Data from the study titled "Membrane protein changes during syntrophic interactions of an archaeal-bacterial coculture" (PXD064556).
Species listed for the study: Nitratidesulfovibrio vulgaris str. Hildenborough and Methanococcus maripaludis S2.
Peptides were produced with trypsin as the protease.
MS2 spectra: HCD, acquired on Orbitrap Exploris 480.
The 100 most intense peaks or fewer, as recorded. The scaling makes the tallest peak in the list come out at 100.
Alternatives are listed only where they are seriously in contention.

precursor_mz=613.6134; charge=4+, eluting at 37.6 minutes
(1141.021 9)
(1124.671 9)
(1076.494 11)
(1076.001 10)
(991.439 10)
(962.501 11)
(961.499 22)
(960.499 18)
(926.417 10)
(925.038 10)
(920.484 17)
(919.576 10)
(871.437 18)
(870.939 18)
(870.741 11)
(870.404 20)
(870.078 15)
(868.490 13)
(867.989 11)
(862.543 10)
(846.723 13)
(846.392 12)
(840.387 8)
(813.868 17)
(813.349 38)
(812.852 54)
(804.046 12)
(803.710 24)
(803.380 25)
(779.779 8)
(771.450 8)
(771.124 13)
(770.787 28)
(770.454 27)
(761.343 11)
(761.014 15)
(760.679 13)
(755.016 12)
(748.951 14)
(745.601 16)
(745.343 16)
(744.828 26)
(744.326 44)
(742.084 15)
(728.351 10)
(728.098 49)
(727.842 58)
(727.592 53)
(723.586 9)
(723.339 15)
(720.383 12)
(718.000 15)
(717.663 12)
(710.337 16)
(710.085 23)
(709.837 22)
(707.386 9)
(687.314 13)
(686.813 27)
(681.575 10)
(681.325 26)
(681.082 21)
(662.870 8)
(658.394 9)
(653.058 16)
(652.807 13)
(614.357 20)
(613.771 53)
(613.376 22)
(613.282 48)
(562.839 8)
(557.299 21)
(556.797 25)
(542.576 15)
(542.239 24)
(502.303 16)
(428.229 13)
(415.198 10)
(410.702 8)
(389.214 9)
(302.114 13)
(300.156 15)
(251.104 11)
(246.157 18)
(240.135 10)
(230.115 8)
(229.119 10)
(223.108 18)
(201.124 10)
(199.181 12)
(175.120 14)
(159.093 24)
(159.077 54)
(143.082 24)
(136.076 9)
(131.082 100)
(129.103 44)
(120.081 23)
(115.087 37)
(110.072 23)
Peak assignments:
| m/z | ion |
|---|---|
| 115.087 | a2 |
| 120.081 | F immonium |
| 129.103 | y1-H2O |
| 143.082 | b2 |
| 159.093 | W immonium |
| 562.839 | y10++ |
| 748.951 | y13++ |
| 770.454 | y21+++ |
| 770.787 | y21+++ iso1 |
| 771.124 | y21+++ iso2 |
| 862.543 | y15++ |
| 1124.671 | y10 |
Peptide candidates:
* AAGATGWIVKPFKPEQLLAVVQK - 0.90
Precursor mass error: +8.0 ppm
Explained intensity: 13%
Backbone bonds with an ion: 4 of 22
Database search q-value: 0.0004
Protein match: Chemotaxis protein CheY (cheY-1, Q72BP1)
Residues: 95-117
Organism: Nitratidesulfovibrio vulgaris
Observed mass: 2450.424 Da